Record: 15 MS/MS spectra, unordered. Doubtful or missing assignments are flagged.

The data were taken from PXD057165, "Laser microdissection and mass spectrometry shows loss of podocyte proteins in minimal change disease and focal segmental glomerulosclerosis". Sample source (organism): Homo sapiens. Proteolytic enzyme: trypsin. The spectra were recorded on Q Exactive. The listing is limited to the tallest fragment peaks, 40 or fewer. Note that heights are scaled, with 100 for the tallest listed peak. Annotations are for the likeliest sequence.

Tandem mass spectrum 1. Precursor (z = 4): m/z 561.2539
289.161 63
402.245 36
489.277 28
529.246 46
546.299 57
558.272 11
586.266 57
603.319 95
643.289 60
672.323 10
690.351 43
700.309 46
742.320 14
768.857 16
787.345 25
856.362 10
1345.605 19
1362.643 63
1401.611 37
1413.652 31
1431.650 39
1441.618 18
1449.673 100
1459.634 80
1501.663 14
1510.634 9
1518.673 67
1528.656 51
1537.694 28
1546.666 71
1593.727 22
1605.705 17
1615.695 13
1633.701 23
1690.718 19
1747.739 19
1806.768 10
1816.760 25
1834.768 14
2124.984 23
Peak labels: 402.245 (y3) | 489.277 (y4) | 1413.652 (y11) | 1528.656 (y12)
Candidate: EDFATFDYILC[+57.0215]MDESNLR via the M+3 peak
Conf.: outside chance, 35%

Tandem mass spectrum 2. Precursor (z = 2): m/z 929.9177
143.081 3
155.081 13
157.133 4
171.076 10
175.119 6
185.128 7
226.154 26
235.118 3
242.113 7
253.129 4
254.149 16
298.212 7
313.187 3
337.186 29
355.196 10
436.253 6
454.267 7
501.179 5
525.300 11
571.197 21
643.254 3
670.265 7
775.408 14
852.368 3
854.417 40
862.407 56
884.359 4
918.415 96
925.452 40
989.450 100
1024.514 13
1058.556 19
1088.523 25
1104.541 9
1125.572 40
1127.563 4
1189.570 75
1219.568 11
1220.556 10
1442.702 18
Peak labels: 175.119 (y1) | 918.415 (y7) | 989.450 (y8) | 1088.523 (y9) | 1189.570 (y10) | 1442.702 (y13) | 571.197 (b5) | 670.265 (b6) | 854.417 (y7-CH4SO) | 925.452 (y8-CH4SO) | 1125.572 (y10-CH4SO) | 852.368 (b8-H2O) | 155.081 (internal PG) | 242.113 (internal SPG) | 254.149 (internal PGV) | 355.196 (internal PGVT) | 454.267 (internal PGVTV) | 525.300 (internal PGVTVA)
Candidate: C[+39.9949]WSPGVTVAPEM[+15.9949]C[+57.0215]PIR
Conf.: outside chance, 30%

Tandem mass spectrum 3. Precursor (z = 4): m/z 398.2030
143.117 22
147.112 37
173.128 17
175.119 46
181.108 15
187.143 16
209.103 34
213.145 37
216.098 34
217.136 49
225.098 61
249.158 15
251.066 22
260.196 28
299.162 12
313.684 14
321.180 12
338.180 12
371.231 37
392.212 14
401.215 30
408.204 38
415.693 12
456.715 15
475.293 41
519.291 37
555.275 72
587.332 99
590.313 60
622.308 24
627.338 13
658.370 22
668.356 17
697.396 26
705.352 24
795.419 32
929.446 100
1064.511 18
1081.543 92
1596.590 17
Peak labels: 147.112 (y1) | 260.196 (y2) | 590.313 (y5) | 225.098 (b2) | 408.204 (b7^2) | 929.446 (b8) | 371.231 (y3-NH3) | 668.356 (b6-H2O) | 456.715 (b8-NH3^2)
Candidate: SHYK[+14.0157]VGENADSQIK
Conf.: favoured, 75%
Also possible: SHYKVGE[+14.0157]NADSQIK, outside chance, 10%
Same sequence; the site is what is uncertain.
Taxon: Homo sapiens

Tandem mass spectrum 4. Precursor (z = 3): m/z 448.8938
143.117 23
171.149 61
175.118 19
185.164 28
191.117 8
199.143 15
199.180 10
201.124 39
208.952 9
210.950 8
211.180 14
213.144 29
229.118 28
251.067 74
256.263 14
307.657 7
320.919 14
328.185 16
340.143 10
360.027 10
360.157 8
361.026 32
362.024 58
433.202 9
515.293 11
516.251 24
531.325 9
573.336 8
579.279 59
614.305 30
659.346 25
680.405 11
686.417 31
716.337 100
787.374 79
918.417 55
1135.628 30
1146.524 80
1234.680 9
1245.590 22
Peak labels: 579.279 (y5) | 716.337 (y6) | 787.374 (y7) | 918.417 (y8) | 516.251 (y9^2) | 1146.524 (y10) | 1245.590 (y11) | 199.143 (b2) | 171.149 (a2) | 201.124 (internal DL-CO) | 229.118 (internal DL) | 328.185 (internal VDL) | 340.143 (internal MAH) | 360.157 (internal DLM)
Candidate: VVDLMAHMASK[+14.0157]E
Conf.: favoured, 70%
Also possible: VVDLMAHMASKE[+14.0157], outside chance, 15%
Same sequence; the site is what is uncertain.
Taxon: Homo sapiens

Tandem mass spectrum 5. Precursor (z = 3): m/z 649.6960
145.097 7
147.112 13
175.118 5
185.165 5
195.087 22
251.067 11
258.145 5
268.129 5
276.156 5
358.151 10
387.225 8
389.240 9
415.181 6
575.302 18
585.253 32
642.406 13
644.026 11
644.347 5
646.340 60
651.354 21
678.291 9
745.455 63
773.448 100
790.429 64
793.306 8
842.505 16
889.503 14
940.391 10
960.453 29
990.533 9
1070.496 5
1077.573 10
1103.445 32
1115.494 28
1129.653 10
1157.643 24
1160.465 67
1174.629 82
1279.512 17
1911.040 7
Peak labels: no ion series assigned
Candidate: not identified

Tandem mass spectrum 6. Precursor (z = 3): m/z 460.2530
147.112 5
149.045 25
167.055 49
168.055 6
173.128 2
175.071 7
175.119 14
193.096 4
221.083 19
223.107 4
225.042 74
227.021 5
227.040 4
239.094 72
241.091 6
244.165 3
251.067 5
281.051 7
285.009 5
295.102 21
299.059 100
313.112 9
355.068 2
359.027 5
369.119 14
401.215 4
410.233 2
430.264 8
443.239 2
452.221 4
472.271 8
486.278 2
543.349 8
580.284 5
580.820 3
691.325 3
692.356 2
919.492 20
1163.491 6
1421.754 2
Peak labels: 175.119 (y1) | 452.221 (y3) | 580.284 (y4) | 430.264 (b4) | 543.349 (b5)
Candidate: K[+14.0157]STVLQQQYNR
Conf.: outside chance, 35%

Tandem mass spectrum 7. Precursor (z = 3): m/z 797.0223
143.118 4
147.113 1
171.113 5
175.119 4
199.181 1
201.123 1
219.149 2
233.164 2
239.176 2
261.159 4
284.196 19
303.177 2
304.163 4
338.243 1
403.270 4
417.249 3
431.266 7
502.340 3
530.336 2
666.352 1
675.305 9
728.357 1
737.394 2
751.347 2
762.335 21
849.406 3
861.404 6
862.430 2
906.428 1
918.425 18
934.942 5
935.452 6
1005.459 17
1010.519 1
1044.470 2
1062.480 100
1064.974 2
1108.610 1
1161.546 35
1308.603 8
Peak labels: 175.119 (y1) | 666.352 (y5) | 737.394 (y6) | 1010.519 (y8) | 906.428 (y15^2) | 934.942 (y16^2) | 935.452 (y16^2 isotope)
Candidate: C[+57.0215]TC[+57.0215]VGN[+0.9840]GRGEWTC[+57.0215]IAYSQLR
Conf.: uncertain, 40%

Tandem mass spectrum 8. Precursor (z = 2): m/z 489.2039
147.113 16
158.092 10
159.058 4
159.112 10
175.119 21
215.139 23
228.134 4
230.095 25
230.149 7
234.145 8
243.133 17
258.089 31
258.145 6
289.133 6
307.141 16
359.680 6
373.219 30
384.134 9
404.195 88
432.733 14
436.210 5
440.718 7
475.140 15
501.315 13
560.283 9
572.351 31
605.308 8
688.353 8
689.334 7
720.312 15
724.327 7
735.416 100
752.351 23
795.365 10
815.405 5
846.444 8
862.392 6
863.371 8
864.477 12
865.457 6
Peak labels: 147.113 (y1) | 307.141 (y2) | 404.195 (y3) | 560.283 (y5) | 720.312 (y6) | 258.089 (b2) | 475.140 (b4) | 289.133 (y2-H2O) | 230.095 (a2)
Candidate: [+26.0157]-AC[+57.0215]C[+57.0215]GVPC[+57.0215]K
Conf.: probable, 90%
Calculated mass: 976.3929 Da
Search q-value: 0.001
Taxon: Homo sapiens
Stretches of unproven order: A1-C2

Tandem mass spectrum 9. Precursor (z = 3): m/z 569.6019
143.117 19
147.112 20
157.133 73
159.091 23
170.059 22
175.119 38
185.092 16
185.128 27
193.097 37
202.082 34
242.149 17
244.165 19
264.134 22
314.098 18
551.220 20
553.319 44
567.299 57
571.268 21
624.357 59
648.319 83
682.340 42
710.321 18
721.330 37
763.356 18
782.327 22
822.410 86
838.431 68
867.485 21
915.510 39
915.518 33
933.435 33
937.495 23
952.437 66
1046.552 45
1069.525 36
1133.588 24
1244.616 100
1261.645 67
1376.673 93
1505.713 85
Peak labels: 175.119 (y1) | 915.518 (y7) | 1046.552 (y8) | 1133.588 (y9) | 567.299 (y9^2) | 1261.645 (y10) | 1376.673 (y11) | 1505.713 (y12) | 202.082 (b2) | 1244.616 (y10-NH3) | 314.098 (b3-NH3) | 159.091 (Imm-W)
Candidate: SNEDQSMGNWQIK[+14.0157]R
Conf.: favoured, 80%

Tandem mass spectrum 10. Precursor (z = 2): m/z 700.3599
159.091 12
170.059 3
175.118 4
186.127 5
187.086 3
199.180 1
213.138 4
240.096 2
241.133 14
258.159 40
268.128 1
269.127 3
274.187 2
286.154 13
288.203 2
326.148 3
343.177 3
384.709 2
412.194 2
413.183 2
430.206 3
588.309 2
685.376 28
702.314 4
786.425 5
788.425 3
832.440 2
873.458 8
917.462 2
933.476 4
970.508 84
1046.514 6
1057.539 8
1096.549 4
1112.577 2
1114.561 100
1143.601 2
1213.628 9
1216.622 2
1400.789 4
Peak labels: 175.118 (y1) | 274.187 (y2) | 685.376 (y6) | 786.425 (y7) | 873.458 (y8) | 970.508 (y9) | 1057.539 (y10) | 1114.561 (y11) | 1213.628 (y12) | 286.154 (b2) | 343.177 (b3) | 430.206 (b4) | 384.709 (y7-H2O^2) | 1096.549 (y11-H2O) | 412.194 (b4-H2O) | 258.159 (a2) | 159.091 (Imm-W)
Candidate: WVGSPSTPAGWVR
Conf.: secure, 99%
Molecular formula: C65H94N18O17
Calculated mass: 1398.7044 Da
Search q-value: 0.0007
Taxon: Homo sapiens
Stretches of unproven order: P8-W11

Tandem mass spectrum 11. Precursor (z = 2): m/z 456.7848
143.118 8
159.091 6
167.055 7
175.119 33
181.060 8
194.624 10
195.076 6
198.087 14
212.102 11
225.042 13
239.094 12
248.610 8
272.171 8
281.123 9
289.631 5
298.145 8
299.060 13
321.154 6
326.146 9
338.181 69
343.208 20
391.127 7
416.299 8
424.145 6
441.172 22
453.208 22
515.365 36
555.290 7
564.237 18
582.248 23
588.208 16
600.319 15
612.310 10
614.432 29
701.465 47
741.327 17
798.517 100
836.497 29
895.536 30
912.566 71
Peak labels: 175.119 (y1) | 416.299 (y3) | 515.365 (y4) | 614.432 (y5) | 701.465 (y6) | 798.517 (y7) | 212.102 (b2) | 195.076 (b2-NH3) | 281.123 (b3-H2O) | 912.566 (parent)
Candidate: NPSVVVK[+14.0157]R
Conf.: probable, 85%
Molecular formula: C40H73N13O11
Calculated mass: 911.5553 Da
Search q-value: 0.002
Taxon: Homo sapiens
Stretches of unproven order: V6-K7

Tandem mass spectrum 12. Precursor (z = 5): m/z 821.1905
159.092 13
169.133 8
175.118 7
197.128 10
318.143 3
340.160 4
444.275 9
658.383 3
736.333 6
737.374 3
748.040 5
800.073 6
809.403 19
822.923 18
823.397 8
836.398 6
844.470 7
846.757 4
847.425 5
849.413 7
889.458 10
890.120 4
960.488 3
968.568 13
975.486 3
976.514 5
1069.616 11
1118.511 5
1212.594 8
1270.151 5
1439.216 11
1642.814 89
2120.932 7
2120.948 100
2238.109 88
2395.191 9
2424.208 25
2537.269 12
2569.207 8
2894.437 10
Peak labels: 175.118 (y1) | 1118.511 (y8) | 2120.948 (y16) | 340.160 (b6^2) | 736.333 (b7) | 849.413 (b8)
Candidate: AHNQDLGLAGSC[+57.0215]LPVFSTLPFAYC[+57.0215]NIHQVC[+57.0215]H[+57.0215]YAQR
Conf.: outside chance, 35%

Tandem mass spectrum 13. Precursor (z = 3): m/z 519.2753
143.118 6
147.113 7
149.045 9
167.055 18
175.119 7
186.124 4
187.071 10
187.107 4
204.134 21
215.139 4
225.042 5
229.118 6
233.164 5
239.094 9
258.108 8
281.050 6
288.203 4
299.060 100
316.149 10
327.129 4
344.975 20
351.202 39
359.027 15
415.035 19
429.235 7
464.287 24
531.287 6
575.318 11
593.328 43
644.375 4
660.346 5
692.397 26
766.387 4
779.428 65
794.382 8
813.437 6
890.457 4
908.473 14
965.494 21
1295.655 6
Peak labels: no ion series assigned
Candidate: unidentified

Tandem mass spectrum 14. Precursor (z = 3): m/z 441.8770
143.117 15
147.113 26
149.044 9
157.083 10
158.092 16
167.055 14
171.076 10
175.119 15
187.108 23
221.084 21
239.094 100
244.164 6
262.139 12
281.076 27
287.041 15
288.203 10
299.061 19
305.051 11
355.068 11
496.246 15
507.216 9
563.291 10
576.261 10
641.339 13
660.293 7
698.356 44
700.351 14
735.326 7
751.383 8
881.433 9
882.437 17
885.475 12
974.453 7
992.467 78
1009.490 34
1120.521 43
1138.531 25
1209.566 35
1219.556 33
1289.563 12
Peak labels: 147.113 (y1) | 262.139 (y2) | 576.261 (y5) | 881.433 (y7) | 1009.490 (y8) | 1138.531 (y9) | 1209.566 (y10) | 992.467 (y8-NH3) | 496.246 (y8-H2O^2) | 1120.521 (y9-H2O) | 158.092 (a2)
Candidate: NAEQYK[+14.0157]DQADK
Conf.: probable, 90%
Molecular formula: C55H86N16O22
Calculated mass: 1322.6103 Da
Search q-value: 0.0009
Taxon: Homo sapiens
Stretches of unproven order: Y5-K6, D7-A9

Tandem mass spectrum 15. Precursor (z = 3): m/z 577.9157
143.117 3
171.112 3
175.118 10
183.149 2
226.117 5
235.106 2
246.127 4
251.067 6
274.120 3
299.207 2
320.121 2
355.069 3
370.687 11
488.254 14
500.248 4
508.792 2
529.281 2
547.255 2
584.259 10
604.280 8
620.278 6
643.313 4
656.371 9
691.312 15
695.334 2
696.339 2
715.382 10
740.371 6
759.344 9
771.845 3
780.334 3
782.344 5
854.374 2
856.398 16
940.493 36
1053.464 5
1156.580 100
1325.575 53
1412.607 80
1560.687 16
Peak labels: 175.118 (y1) | 782.344 (y6) | 1053.464 (y8) | 584.259 (y9^2) | 1325.575 (y11) | 1412.607 (y12) | 780.334 (y13^2) | 320.121 (b3) | 771.845 (y13-NH3^2)
Candidate: GDFSSANN[+0.9840]RDNTYNR
Conf.: favoured, 70%
Also possible: GDFSSANNRDNTYN[+0.9840]R, outside chance, 10%; GDFSSANNRDN[+0.9840]TYNR, outside chance, 5%
Same sequence; the site is what is uncertain.
Taxon: Homo sapiens